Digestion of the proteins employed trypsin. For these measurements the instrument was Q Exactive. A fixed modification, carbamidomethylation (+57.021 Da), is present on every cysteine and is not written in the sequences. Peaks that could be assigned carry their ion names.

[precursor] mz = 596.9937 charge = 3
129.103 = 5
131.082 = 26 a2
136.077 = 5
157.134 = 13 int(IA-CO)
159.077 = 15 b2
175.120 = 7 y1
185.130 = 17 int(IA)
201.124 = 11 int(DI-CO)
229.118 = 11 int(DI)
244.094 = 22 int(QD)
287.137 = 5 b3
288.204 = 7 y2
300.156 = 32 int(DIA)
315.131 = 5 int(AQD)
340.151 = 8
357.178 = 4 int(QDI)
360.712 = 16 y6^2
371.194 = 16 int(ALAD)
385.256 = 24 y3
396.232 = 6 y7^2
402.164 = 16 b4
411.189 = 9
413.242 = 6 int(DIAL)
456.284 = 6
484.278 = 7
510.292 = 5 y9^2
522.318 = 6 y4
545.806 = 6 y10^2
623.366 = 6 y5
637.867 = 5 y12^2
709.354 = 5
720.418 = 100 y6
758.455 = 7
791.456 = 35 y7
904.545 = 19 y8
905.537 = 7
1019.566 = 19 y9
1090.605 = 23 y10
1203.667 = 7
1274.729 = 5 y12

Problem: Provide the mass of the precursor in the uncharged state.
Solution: 1787.959 Da, from (m/z − 1.00728) × 3.

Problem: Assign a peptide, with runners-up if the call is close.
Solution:
1. SAQDIALADLAPTHPIR | confident

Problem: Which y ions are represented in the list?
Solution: y1, y2, y3, y4, y5, y6, y7, y8, y9, y10 and y12.

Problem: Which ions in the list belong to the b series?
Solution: b2, b3 and b4.

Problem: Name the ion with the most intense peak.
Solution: m/z 720.418, ion y6, the last 6 residues (PTHPIR), charge 1+.